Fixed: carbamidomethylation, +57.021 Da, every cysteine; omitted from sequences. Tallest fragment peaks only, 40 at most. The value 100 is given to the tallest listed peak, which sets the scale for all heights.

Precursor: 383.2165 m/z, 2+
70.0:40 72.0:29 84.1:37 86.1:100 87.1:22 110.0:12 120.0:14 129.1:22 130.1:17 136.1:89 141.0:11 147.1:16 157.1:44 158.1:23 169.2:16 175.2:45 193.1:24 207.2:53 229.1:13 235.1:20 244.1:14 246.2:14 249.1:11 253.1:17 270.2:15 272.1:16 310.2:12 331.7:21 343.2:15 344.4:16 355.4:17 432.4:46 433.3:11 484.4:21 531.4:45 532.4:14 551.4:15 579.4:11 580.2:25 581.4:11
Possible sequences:
1) AYVSVAR: confident
PTMs: none | Theoretical neutral mass: 764.4181 Da | Precursor mass error: +0.5 ppm | Explained intensity: 40% | Bonds covered: 4 of 6 | Source protein: protein disulfide-isomerase (TGME49_224060, A0A125YVC1) | Location: 233-239 | Protein's organism: Toxoplasma gondii | Order not shown by the fragments: A1-Y2, S4-V5
Ions assigned: y1 (175.2), y2 (246.2), y4 (432.4), y5 (531.4), b2 (235.1), y1-H2O (157.1), a2 (207.2), immonium V (72.0), immonium Y (136.1), y4 isotope (433.3), y5 isotope (532.4)

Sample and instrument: The origin of the sample is Toxoplasma gondii. Proteolysis was carried out with trypsin. Instrument | Orbitrap Eclipse. MS2 resolution: low (0.5 m/z tolerance).